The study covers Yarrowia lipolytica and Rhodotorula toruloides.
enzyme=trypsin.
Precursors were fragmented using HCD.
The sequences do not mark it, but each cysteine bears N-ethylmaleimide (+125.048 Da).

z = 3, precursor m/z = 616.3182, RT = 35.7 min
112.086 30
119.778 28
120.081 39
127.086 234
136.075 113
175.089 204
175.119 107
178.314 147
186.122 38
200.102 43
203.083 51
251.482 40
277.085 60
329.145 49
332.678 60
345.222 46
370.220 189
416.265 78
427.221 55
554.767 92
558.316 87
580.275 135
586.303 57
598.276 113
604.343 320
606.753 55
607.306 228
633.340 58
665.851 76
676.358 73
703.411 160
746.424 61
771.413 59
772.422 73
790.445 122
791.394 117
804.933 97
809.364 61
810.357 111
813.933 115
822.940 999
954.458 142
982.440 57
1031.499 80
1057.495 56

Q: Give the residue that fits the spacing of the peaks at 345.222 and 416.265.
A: The gap comes to 71.043. The residue that fits is alanine (A), residue mass 71.037.

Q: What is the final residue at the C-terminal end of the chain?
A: Arginine [R].

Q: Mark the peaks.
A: {"y1": 175.119, "y3": 345.222, "y4": 416.265, "y6": 604.343, "y7": 703.411, "y8": 790.445, "y14^2": 665.851, "y16^2": 772.422, "y17^2": 822.940, "b2": 203.083, "b11": 1057.495, "y17-H2O^2": 813.933, "a2": 175.089, "imm. R-NH3": 112.086}

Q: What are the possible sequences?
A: AMTGRPPTASSSVSTAGLR, probability 0.99

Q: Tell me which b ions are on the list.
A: b2 and b11.

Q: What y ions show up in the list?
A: y1, y3, y4, y6, y7, y8, y14, y16 and y17.

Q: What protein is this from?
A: GTPase activating protein (AAT19DRAFT_10181, A0A2T0A022, Rhodotorula toruloides), residues 1291 to 1309 (shared; other genes: 1).

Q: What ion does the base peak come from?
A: mz=822.940; ion=y17^2; description=the last 17 residues (TGRPPTASSSVSTAGLR), charge 2+